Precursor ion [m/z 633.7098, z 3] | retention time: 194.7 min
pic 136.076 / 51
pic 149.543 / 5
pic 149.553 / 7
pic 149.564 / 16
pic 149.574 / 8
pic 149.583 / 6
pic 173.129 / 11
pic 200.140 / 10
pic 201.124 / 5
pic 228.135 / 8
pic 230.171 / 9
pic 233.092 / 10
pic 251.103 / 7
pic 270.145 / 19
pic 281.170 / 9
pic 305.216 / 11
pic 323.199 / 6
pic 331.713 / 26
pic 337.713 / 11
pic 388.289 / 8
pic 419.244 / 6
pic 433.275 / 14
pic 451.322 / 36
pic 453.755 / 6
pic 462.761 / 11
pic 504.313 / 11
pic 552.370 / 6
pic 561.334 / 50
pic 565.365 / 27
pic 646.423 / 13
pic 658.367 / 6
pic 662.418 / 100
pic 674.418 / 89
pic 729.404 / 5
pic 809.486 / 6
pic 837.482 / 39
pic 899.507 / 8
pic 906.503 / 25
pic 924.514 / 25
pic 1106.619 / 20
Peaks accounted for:
m/z 662.418: y3
m/z 674.418: b4
m/z 136.076: immonium Y
m/z 561.334: b3
m/z 837.482: b5
m/z 451.322: y1
m/z 565.365: y2
m/z 331.713: y3++
m/z 906.503: b6-H2O
m/z 924.514: b6
m/z 1106.619: b8-H2O
m/z 433.275: b1
m/z 646.423: a4
m/z 504.313: b2
m/z 305.216: intact tag
m/z 173.129: int. SI-CO
m/z 233.092: int. YS-H2O
m/z 251.103: int. YS
m/z 809.486: a5
m/z 323.199: y3-NH3++
m/z 201.124: int. SI
Proposed sequence: [TMTpro]-QAGLYSISLPNK[TMTpro], 0.99
Modified residues: a TMTpro tag on the N-terminus and a TMTpro tag on K12; Molecular formula: C74[13C]14H145N17[15N]4O24; Intensity explained: 78%; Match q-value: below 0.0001; Protein's organism: Mus musculus; Observed mass: 1898.108 Da

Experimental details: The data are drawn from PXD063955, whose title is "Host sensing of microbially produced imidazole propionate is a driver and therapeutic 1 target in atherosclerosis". The analysed material came from Mus musculus. Proteolytic enzyme: trypsin. Acquired on Orbitrap Fusion with HCD.